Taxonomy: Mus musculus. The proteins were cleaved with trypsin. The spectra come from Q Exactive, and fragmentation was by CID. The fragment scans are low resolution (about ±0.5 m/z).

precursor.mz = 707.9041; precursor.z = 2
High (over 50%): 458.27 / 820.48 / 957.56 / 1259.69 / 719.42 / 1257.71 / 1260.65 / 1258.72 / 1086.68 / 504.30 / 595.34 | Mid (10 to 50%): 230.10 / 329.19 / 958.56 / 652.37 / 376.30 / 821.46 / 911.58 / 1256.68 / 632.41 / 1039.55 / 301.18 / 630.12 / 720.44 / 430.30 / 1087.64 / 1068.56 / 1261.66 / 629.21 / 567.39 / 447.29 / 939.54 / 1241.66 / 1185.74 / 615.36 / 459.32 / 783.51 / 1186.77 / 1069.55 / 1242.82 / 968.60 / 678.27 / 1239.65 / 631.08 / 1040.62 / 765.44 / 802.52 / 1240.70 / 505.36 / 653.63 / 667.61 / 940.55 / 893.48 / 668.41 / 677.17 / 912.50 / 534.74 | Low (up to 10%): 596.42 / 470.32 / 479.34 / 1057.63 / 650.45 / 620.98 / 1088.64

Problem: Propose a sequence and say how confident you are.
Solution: (+229.16)-VEHTSQGAK(+229.16), probability 99%

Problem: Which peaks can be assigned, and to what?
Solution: 376.30 (y1), 447.29 (y2), 504.30 (y3), 632.41 (y4), 719.42 (y5), 820.48 (y6), 957.56 (y7), 479.34 (y7^2+), 1086.68 (y8), 329.19 (b1), 458.27 (b2), 595.34 (b3), 783.51 (b5), 911.58 (b6), 968.60 (b7), 1039.55 (b8), 615.36 (y4-NH3), 802.52 (y6-H2O), 939.54 (y7-H2O), 1068.56 (y8-H2O), 765.44 (b5-H2O), 893.48 (b6-H2O), 301.18 (a1), 567.39 (a3), 430.30 (a2 or y2-NH3), 459.32 (b2 isotope), 505.36 (y3 isotope), 596.42 (b3 isotope), 720.44 (y5 isotope), 821.46 (y6 isotope), 912.50 (b6 isotope), 958.56 (y7 isotope), 1040.62 (b8 isotope), 1087.64 (y8 isotope)

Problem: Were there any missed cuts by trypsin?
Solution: None were missed.

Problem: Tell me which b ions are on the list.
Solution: b1, b2, b3, b5, b6, b7 and b8.

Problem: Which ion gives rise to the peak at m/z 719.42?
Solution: What appears at m/z 719.42 is y5, namely the last 5 residues (SQGAK), charge 1+.

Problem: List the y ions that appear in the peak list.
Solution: y1, y2, y3, y4, y5, y6, y7 and y8.